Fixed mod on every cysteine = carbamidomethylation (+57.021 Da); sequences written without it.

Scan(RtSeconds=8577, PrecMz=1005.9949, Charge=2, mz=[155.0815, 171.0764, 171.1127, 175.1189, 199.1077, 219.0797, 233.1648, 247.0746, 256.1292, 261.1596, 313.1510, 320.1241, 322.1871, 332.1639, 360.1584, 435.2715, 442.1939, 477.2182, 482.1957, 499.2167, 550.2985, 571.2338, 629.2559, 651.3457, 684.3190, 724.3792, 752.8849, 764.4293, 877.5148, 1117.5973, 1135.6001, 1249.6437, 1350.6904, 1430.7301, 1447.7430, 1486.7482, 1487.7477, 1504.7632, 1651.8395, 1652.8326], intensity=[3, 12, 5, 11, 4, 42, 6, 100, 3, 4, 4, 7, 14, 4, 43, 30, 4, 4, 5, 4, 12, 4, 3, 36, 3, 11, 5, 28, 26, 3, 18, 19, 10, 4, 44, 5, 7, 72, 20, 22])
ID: DMLFGPTNEELITDIFR (0.99)
Chemical formula: C90H139N21O29S
Error: -0.8 ppm
Matched intensity: 94%
Bonds covered: 14 of 16
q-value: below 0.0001
Protein: Proline--tRNA ligase (proS, Q5LUD3)
Position in protein: 103-119
Species: Ruegeria pomeroyi
Order not shown by the fragments: D1-M2
Peak assignments: 175.12 [y1], 322.19 [y2], 435.27 [y3], 550.30 [y4], 651.35 [y5], 764.43 [y6], 877.51 [y7], 1135.60 [y9], 1249.64 [y10], 1350.69 [y11], 1447.74 [y12], 724.38 [y12^2], 1504.76 [y13], 752.88 [y13^2], 1651.84 [y14], 247.07 [b2], 360.16 [b3], 1117.60 [y9-H2O], 1486.75 [y13-H2O], 1487.75 [y13-NH3], 219.08 [a2], 332.16 [a3], 155.08 [internal-GP], 171.11 [internal-PT-CO], 199.11 [internal-PT], 233.16 [internal-LF-CO], 256.13 [internal-GPT], 261.16 [internal-LF], 313.15 [internal-PTN], 442.19 [internal-PTNE], 571.23 [internal-PTNEE], 684.32 [internal-PTNEEL], 1652.83 [y14 M+1]

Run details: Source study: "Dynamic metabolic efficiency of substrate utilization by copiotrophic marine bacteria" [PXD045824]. Species in the dataset: Alteromonas macleodii and Ruegeria pomeroyi DSS-3. Sample conditions: strain: DSS-3; material: cells; medium: acetate. Proteins were subjected to digestion with trypsin. Spectra were acquired on Orbitrap Fusion.